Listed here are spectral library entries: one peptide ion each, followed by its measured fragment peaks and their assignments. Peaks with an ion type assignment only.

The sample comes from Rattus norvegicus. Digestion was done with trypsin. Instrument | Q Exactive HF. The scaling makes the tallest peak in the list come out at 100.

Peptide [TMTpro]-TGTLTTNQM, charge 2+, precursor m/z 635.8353
150.06 7 y1
216.10 11 TN internal
243.11 13 NQ internal
260.11 30 y2-H2O
261.09 19 y2-NH3
278.12 7 y2
305.21 19 intact tag
375.13 6 y3-NH3
406.26 14 b1
463.28 14 b2
536.34 12 a3
546.32 23 b3-H2O
564.33 100 b3
649.42 23 a4
659.40 17 b4-H2O
677.42 97 b4
750.47 7 a5
760.45 42 b5-H2O
778.46 58 b5
861.50 30 b6-H2O
879.51 13 b6
993.55 13 b7
Assignment confidence: very strong, 99%

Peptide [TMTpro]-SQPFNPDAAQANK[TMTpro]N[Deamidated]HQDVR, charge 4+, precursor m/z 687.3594
175.12 6 y1
213.09 6 PD internal
274.19 32 y2
284.12 6 PDA internal
359.17 10 PFN internal
392.25 12 b1
492.31 7 a2
502.29 14 b2-H2O
520.30 100 b2
617.36 6 b3
654.33 23 y5
736.43 9 a4
764.43 18 b4
769.36 4 y6
878.47 21 b5
1073.52 5 b7-NH3
1315.70 9 y8
1373.71 5 prec 2+
1386.74 16 y9
1497.78 6 y10-NH3
1514.80 12 y10
1585.84 15 y11
1639.85 4 y12-NH3
1656.87 33 y12
1771.90 13 y13
1851.93 9 y14-NH3
1868.95 67 y14
1965.97 6 y15-NH3
1983.00 12 y15
Assignment confidence: very strong, 98%